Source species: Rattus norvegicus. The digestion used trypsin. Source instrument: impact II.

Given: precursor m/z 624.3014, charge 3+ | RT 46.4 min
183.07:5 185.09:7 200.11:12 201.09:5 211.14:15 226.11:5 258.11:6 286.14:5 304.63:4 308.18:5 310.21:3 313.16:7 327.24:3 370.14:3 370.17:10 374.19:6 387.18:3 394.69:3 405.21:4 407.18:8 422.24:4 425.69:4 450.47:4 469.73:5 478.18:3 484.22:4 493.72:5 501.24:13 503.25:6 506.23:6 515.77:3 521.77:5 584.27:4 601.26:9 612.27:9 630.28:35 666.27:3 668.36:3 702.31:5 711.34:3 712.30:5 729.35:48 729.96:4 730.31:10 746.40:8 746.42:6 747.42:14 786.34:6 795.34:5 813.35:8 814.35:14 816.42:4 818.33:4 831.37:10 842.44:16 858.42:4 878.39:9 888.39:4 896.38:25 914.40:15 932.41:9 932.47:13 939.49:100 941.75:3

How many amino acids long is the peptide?
It has 15 residues.

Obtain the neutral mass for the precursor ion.
That works out to 1869.882 Da: (m/z − 1.00728) × 3.

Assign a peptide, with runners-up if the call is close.
1) EAYHTQTTPLVEYYR - 99%

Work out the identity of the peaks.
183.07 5 b2-H2O
185.09 7 ?
200.11 12 ?
201.09 5 b2
211.14 15 ?
226.11 5 ?
258.11 6 ?
286.14 5 ?
304.63 4 ?
308.18 5 ?
310.21 3 internal PLV
313.16 7 ?
327.24 3 ?
370.14 3 ?
370.17 10 ?
374.19 6 ?
387.18 3 ?
394.69 3 ?
405.21 4 ?
407.18 8 b7-H2O^2
422.24 4 ?
425.69 4 ?
450.47 4 ?
469.73 5 ?
478.18 3 ?
484.22 4 y3-NH3
493.72 5 ?
501.24 13 y3
503.25 6 y12^3
506.23 6 b9-H2O^2
515.77 3 ?
521.77 5 ?
584.27 4 ?
601.26 9 ?
612.27 9 y4-H2O
630.28 35 y4
666.27 3 ?
668.36 3 ?
702.31 5 a6
711.34 3 y5-H2O
712.30 5 b6-H2O
729.35 48 y5
729.96 4 ?
730.31 10 b6
746.40 8 ?
746.42 6 ?
747.42 14 ?
786.34 6 ?
795.34 5 ?
813.35 8 b7-H2O
814.35 14 b7-NH3
816.42 4 ?
818.33 4 ?
831.37 10 b7
842.44 16 y6
858.42 4 ?
878.39 9 ?
888.39 4 ?
896.38 25 ?
914.40 15 b8-H2O
932.41 9 b8
932.47 13 ?
939.49 100 y7
941.75 3 ?